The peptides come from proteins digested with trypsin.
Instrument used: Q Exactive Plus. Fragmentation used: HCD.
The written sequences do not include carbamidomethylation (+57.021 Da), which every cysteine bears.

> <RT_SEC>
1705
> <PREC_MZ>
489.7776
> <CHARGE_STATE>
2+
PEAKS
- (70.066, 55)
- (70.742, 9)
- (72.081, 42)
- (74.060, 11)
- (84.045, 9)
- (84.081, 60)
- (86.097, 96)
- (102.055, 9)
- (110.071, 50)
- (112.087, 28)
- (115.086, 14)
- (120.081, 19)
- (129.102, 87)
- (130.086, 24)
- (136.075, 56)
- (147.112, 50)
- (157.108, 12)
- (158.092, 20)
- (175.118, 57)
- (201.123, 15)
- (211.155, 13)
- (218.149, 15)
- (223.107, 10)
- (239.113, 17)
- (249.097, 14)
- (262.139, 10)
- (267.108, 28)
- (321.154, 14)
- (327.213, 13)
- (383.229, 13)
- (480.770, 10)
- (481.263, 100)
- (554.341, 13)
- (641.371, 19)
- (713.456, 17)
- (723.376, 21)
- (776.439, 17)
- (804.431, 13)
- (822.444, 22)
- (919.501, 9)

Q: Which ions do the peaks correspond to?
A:
mz,ion
72.081,Imm-V
86.097,Imm-L/I
112.087,Imm-R-NH3
136.075,Imm-Y
157.108,y1-H2O
158.092,y1-NH3
175.118,y1
321.154,y2-NH3
480.770,p-H2O++
481.263,p-NH3++
554.341,b5
641.371,b6
723.376,y6
776.439,a7
804.431,b7
822.444,y7

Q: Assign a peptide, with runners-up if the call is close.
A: {"RVNIASYR": "99%"}

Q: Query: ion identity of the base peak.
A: What appears at m/z 481.263 is p-NH3++, namely the whole peptide after loss of ammonia.

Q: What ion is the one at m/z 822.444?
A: mz=822.444; ion=y7; description=the last 7 residues (VNIASYR), charge 1+

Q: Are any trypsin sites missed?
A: The peptide has 1, after R1.

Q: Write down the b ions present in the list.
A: b5, b6 and b7.